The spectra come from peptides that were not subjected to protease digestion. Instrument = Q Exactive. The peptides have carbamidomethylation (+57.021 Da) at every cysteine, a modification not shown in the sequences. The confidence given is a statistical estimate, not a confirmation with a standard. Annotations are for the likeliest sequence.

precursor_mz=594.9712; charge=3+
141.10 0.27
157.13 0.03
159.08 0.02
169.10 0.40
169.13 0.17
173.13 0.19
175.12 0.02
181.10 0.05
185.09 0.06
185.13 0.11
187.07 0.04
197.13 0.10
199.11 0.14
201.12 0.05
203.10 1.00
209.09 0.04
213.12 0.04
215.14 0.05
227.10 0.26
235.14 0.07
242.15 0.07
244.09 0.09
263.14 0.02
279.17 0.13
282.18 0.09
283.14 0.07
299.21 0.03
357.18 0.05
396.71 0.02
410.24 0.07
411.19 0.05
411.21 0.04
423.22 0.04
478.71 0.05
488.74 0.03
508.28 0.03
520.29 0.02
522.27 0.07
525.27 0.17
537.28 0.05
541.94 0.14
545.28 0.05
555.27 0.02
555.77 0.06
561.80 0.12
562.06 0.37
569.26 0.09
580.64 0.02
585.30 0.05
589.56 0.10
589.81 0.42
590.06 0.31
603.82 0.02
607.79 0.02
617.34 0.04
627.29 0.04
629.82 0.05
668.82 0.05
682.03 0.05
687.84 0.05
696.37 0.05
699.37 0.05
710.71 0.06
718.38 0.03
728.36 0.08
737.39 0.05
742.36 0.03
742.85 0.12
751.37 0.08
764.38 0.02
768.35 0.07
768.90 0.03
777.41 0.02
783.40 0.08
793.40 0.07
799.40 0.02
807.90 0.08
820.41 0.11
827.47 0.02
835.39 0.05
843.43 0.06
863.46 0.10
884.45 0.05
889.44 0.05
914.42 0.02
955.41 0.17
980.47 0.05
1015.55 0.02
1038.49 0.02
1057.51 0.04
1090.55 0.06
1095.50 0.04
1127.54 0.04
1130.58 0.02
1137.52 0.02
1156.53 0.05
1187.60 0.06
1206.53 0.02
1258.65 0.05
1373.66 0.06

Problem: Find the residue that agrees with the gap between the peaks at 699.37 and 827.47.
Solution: The interval measures 128.10 and matches lysine (K), residue mass 128.09.

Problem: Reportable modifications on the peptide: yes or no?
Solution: No.

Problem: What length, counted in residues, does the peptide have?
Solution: 16 residues.

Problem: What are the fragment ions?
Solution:
a2: 141.10
b2: 169.10
internal-DAG: 244.09
y2: 279.17
b3: 282.18
internal-LQD: 357.18
b4: 410.24
y8²⁺: 508.28
b5: 525.27
y10-H2O²⁺: 585.30
y11²⁺: 629.82
y5: 699.37
y13-H2O²⁺: 742.36
y13-NH3²⁺: 742.85
y13²⁺: 751.37
b8: 768.35
y14-NH3²⁺: 799.40
y14²⁺: 807.90
y6: 827.47
y15²⁺: 843.43
y8: 1015.55
y9: 1130.58
y10: 1187.60
y12: 1373.66

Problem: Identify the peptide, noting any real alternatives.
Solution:
#1 PALQDAGDTSKKEYFI (firm)

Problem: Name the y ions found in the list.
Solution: y2, y5, y6, y8, y9, y10, y11, y12, y13, y14 and y15.

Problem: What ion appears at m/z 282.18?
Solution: m/z: 282.18 | Ion: b3 | Description: the first 3 residues (PAL), charge 1+